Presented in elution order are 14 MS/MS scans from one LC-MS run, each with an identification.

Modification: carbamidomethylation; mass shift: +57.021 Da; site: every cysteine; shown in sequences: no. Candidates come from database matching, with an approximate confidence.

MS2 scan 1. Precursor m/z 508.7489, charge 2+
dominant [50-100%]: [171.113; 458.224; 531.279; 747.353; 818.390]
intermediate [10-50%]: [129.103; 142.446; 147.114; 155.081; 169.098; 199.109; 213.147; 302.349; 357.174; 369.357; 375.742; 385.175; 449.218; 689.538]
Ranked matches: {"TPASEPSAEK": "firm"}
PTMs: none; Share of listed intensity explained: 79%; Protein's organism: Saccharomyces cerevisiae
Peak labels: 147.114 = y1 +K, 531.279 = y5, 747.353 = y7 +SE, 818.390 = y8 +A, 458.224 = y9^2 +P, 199.109 = b2 +TP, 357.174 = b4 +AS, 129.103 = y1-18, 449.218 = y9-18^2, 171.113 = a2, 169.098 = internal PA, 385.175 = internal PASE

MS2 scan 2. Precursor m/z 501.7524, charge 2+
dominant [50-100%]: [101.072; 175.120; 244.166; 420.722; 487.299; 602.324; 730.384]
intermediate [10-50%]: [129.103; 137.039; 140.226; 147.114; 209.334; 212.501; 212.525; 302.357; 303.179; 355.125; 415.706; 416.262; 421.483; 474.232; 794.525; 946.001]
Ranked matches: {"GSQQDALQR": "firm"}
PTMs: none; Share of listed intensity explained: 57%; Protein's organism: Saccharomyces cerevisiae
Peak labels: 175.120 = y1 +R, 303.179 = y2 +Q, 416.262 = y3 +L, 487.299 = y4 +A, 602.324 = y5 +D, 730.384 = y6 +Q, 420.722 = y7-18^2, 101.072 = imm Q

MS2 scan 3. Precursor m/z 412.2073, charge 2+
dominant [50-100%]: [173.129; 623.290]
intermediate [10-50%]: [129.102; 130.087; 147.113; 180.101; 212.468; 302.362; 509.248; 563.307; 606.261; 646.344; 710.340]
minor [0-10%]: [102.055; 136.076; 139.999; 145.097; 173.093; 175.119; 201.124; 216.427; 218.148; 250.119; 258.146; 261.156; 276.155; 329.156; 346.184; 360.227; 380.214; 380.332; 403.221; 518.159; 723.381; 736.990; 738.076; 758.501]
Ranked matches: {"SINYGNR": "good"}
PTMs: none; Share of listed intensity explained: 49%; Protein's organism: Saccharomyces cerevisiae
Peak labels: 175.119 = y1 +R, 346.184 = y3 +GN, 509.248 = y4 +Y, 623.290 = y5 +N, 201.124 = b2 +SI, 329.156 = y3-17, 606.261 = y5-17, 173.129 = a2, 136.076 = imm Y

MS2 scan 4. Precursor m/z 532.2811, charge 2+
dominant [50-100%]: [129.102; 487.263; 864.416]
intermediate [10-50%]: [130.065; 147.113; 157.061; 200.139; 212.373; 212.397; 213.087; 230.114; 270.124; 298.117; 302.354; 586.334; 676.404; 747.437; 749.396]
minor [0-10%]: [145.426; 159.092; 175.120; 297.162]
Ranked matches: {"AKDYVPSQR": "firm"}
PTMs: none; Share of listed intensity explained: 35%; Protein's organism: Saccharomyces cerevisiae
Peak labels: 175.120 = y1 +R, 487.263 = y4 +PSQ, 586.334 = y5 +V, 749.396 = y6 +Y, 864.416 = y7 +D, 200.139 = b2 +AK

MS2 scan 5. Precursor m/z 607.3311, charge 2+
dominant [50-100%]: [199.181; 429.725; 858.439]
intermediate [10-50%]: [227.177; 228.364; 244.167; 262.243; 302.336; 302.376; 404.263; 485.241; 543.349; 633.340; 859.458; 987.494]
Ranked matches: {"LLEPQNDKTR": "good"}
PTMs: none; Share of listed intensity explained: 74%; Protein's organism: Saccharomyces cerevisiae
Peak labels: 404.263 = y3 +KTR, 633.340 = y5 +ND, 858.439 = y7 +PQ, 429.725 = y7^2, 987.494 = y8 +E, 227.177 = b2 +LL, 485.241 = y8-18^2, 199.181 = a2

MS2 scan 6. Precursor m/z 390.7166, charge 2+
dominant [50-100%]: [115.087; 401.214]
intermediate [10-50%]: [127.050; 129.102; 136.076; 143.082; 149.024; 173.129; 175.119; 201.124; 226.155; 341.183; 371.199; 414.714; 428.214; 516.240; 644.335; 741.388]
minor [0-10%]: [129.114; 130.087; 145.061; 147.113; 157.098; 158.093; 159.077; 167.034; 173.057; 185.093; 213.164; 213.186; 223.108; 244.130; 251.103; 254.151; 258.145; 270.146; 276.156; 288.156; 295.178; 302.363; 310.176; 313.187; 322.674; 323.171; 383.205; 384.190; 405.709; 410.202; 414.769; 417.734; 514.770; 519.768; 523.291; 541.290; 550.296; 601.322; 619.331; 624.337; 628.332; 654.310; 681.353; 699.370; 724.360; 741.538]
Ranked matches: {"GVTGGVYK": "good"}
PTMs: none; Share of listed intensity explained: 13%; Protein's organism: Saccharomyces cerevisiae
Peak labels: 147.113 = y1 +K, 310.176 = y2 +Y, 523.291 = y5 +GGV, 624.337 = y6 +T, 157.098 = b2 +GV, 258.145 = b3 +T, 130.087 = y1-17, 129.102 = a2, 136.076 = imm Y
Further peaks fit a co-eluting peptide: AASLSPKDPER/3 at m/z 390.88, with 143.082 = b2, 175.119 = y1, 401.214 = y3, 516.240 = y4, 644.335 = y5, 741.388 = y6

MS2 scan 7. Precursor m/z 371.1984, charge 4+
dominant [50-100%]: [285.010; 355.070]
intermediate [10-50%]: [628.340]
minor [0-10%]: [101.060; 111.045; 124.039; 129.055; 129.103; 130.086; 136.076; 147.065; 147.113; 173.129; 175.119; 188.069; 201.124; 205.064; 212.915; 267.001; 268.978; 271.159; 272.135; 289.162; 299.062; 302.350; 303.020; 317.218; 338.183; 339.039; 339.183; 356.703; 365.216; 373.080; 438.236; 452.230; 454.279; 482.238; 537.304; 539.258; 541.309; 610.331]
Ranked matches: {"KGDKNTIVSSYNR": "good"}
PTMs: none; Share of listed intensity explained: 7%; Protein's organism: Saccharomyces cerevisiae
Peak labels: 175.119 = y1 +R, 289.162 = y2 +N, 452.230 = y3 +Y, 539.258 = y4 +S, 272.135 = y2-17, 136.076 = imm Y

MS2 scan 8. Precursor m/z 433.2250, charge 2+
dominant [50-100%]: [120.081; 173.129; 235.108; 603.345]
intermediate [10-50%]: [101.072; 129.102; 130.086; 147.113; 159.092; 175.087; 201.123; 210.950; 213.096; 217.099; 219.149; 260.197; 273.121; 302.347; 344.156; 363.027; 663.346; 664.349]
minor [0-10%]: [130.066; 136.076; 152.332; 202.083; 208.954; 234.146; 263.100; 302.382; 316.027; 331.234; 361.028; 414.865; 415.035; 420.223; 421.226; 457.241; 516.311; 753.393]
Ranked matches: {"DFSNAAIK": "firm"}
PTMs: none; Share of listed intensity explained: 48%; Protein's organism: Saccharomyces cerevisiae
Peak labels: 147.113 = y1 +K, 260.197 = y2 +I, 331.234 = y3 +A, 516.311 = y5 +NA, 603.345 = y6 +S, 263.100 = b2 +DF, 129.102 = y1-18, 130.086 = y1-17, 235.108 = a2, 273.121 = internal SNA, 344.156 = internal SNAA, 120.081 = imm F

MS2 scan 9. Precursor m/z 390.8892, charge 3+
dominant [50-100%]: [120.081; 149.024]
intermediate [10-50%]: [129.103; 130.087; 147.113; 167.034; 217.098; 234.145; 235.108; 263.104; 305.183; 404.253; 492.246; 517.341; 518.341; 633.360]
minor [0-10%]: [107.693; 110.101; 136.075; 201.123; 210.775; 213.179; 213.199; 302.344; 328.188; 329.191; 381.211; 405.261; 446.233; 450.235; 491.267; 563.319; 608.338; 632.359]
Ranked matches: {"KYTGLVQSFK": "good"}
PTMs: none; Share of listed intensity explained: 39%; Protein's organism: Saccharomyces cerevisiae
Peak labels: 147.113 = y1 +K, 381.211 = y3 +SF, 608.338 = y5 +VQ, 450.235 = b4, 563.319 = b5 +L, 129.103 = y1-18, 130.087 = y1-17, 491.267 = y4-18, 492.246 = y4-17, 120.081 = imm F, 136.075 = imm Y

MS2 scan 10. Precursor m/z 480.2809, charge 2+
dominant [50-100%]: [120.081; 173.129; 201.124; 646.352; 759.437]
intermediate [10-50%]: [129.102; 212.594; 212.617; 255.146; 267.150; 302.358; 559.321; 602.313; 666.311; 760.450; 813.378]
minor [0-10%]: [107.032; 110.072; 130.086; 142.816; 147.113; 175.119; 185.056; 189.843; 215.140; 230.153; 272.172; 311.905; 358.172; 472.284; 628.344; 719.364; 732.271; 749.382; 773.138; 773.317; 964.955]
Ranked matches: {"SLISSSLPR": "firm"}
PTMs: none; Share of listed intensity explained: 57%; Protein's organism: Saccharomyces cerevisiae
Peak labels: 175.119 = y1 +R, 272.172 = y2 +P, 472.284 = y4 +SL, 559.321 = y5 +S, 646.352 = y6 +S, 759.437 = y7 +I, 201.124 = b2 +SL, 255.146 = y2-17, 628.344 = y6-18, 173.129 = a2

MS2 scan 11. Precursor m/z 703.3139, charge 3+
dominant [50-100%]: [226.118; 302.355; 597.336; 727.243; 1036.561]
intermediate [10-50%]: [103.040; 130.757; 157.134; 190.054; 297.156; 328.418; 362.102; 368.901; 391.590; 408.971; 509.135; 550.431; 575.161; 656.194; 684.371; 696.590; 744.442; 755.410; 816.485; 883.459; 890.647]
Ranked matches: {"[Acetyl]-M[Oxidation]DGM[Oxidation]FAMPGAAAGAASPQQPK": "good"}
PTMs: acetylation on the N-terminus, oxidation on M1 and oxidation on M4; Share of listed intensity explained: 46%; Protein's organism: Saccharomyces cerevisiae
Peak labels: 597.336 = y5, 684.371 = y6 +S, 755.410 = y7 +A, 883.459 = y9 +GA, 190.054 = b1 +[Acetyl]-M[Oxidation], 362.102 = b3 +DG, 509.135 = b4 +M[Oxidation], 656.194 = b5 +F, 727.243 = b6 +A, 226.118 = internal PGA, 297.156 = internal PGAA

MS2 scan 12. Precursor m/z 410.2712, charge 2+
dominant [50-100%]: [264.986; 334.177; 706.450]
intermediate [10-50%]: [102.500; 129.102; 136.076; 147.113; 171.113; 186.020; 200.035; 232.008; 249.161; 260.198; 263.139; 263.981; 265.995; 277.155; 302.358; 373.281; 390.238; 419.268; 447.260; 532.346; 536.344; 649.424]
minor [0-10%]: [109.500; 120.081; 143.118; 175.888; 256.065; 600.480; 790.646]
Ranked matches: {"IGLYLLK": "firm"}
PTMs: none; Share of listed intensity explained: 52%; Protein's organism: Saccharomyces cerevisiae
Peak labels: 147.113 = y1 +K, 260.198 = y2 +L, 373.281 = y3 +L, 536.344 = y4 +Y, 649.424 = y5 +L, 706.450 = y6 +G, 171.113 = b2 +IG, 447.260 = b4 +LY, 129.102 = y1-18, 143.118 = a2, 419.268 = a4, 334.177 = internal GLY, 390.238 = internal LYL, 136.076 = imm Y

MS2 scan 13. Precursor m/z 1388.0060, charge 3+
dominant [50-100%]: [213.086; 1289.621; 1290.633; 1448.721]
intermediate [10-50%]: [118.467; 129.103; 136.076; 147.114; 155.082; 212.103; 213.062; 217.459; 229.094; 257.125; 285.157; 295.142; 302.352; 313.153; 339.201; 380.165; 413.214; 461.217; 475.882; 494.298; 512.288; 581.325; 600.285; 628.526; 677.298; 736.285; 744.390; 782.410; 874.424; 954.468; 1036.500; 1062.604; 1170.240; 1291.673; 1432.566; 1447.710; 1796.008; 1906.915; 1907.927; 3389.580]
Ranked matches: {"NNDYDLDLKYDYLVVGVGAQPNTFGTPGVYEYSSFLK": "good"}
PTMs: none; Share of listed intensity explained: 53%; Protein's organism: Saccharomyces cerevisiae
Peak labels: 147.114 = y1 +K, 494.298 = y4 +SFL, 581.325 = y5 +S, 744.390 = y6 +Y, 1036.500 = y8 +YE, 1289.621 = y11 +PGV, 1447.710 = y13 +GT, 1906.915 = y17, 229.094 = b2 +NN, 129.103 = y1-18, 257.125 = internal GAQ, 285.157 = internal GVGA, 295.142 = internal PNT-18, 313.153 = internal PNT, 136.076 = imm Y, 1290.633 = y11 iso1, 1448.721 = y13 iso1, 1907.927 = y17 iso1

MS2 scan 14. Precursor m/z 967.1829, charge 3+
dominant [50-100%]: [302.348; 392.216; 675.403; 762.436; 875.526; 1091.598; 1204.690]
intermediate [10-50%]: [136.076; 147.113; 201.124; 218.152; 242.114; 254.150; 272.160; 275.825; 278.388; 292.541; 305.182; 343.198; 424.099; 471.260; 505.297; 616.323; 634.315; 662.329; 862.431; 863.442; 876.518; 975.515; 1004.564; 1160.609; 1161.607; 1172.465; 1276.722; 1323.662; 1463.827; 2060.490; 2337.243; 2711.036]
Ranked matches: {"ASLAQYEVLANYLTSALSELSGLISSAK": "firm"}
PTMs: none; Share of listed intensity explained: 75%; Protein's organism: Saccharomyces cerevisiae
Peak labels: 147.113 = y1 +K, 218.152 = y2 +A, 305.182 = y3 +S, 392.216 = y4 +S, 505.297 = y5 +I, 675.403 = y7 +GL, 762.436 = y8 +S, 875.526 = y9 +L, 1004.564 = y10 +E, 1091.598 = y11 +S, 1204.690 = y12 +L, 272.160 = b3 +ASL, 343.198 = b4 +A, 471.260 = b5 +Q, 634.315 = b6 +Y, 862.431 = b8 +EV, 975.515 = b9 +L, 1160.609 = b11 +AN, 1323.662 = b12 +Y, 201.124 = y2-17, 254.150 = b3-18, 136.076 = imm Y, 1161.607 = b11 iso1

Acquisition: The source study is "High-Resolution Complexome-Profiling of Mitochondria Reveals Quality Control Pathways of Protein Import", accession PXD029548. Taxon: Saccharomyces cerevisiae. Mitochondria (1 mg) isolated by differential centrifugation, solubilised in 1% digitonin, separated by blue native gradient PAGE, cryo-sliced (300 µm); slices digested and analysed by LC-MS/MS on an Orbitrap Exploris 480. Sample conditions: material: isolated mitochondria; extract: digitonin-solubilised protein complexes, blue native gel slice; fraction: gel slice 113. enzyme=trypsin. MS/MS acquired on Orbitrap Exploris 480.